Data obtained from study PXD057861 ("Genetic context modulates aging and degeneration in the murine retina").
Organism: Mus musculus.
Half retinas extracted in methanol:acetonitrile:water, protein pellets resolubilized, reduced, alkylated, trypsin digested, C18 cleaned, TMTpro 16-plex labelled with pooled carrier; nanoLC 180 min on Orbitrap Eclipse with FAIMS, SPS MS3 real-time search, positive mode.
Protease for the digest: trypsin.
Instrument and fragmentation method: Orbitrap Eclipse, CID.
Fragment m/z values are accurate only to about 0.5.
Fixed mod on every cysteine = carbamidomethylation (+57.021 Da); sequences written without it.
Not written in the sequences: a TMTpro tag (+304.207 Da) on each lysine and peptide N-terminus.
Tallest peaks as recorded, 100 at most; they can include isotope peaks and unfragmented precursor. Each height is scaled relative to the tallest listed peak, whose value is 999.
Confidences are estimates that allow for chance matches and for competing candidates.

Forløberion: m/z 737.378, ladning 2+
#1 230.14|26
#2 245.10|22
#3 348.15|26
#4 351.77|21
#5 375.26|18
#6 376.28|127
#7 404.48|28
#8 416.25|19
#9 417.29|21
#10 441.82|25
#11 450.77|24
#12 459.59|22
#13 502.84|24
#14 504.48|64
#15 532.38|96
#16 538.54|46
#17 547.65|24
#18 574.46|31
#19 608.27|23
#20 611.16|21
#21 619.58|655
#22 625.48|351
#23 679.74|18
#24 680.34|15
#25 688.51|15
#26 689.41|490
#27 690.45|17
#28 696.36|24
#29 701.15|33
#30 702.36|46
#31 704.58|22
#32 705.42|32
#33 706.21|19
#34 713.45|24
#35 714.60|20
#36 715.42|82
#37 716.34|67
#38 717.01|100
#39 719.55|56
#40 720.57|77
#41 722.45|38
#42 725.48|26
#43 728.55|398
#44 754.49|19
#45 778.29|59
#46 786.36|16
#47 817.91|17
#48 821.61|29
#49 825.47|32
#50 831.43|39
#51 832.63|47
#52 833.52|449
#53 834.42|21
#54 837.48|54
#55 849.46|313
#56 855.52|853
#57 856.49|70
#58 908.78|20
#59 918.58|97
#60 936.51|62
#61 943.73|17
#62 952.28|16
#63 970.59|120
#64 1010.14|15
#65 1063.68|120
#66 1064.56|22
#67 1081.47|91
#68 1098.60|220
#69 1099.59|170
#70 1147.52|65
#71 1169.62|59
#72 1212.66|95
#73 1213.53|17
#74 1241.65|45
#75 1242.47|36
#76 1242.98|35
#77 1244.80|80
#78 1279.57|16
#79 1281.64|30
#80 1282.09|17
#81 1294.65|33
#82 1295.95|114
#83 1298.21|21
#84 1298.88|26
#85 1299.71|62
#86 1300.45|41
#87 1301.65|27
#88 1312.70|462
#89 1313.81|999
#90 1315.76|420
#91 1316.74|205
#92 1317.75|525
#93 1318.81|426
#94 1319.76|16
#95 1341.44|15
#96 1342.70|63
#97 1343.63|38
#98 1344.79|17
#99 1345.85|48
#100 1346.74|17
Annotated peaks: 376.28: b(1), 504.48: b(2), 538.54: y(4), 619.58: b(3), 625.48: y(5), 702.36: b(4)-H2O, 720.57: b(4), 728.55: parent-H2O^2+, 831.43: b(5)-H2O, 832.63: b(5)-NH3, 837.48: y(7)-H2O, 849.46: b(5), 855.52: y(7), 856.49: y(7) M+1, 918.58: b(6)-H2O, 936.51: b(6), 970.59: y(8), 1081.47: b(7)-H2O or y(9)-NH3, 1098.60: y(9), 1212.66: b(8), 1213.53: b(8) M+1, 1281.64: b(9)-H2O, 1299.71: b(9)
Potential peptides:
* AQDTESYLSR (very strong)
Mods: only the fixed ones; Molecular formula: C56[13C]7H101N15[15N]2O23; Intensity explained: 38%; Cleavages seen: 8 of 9; Measured neutral mass: 1472.741 Da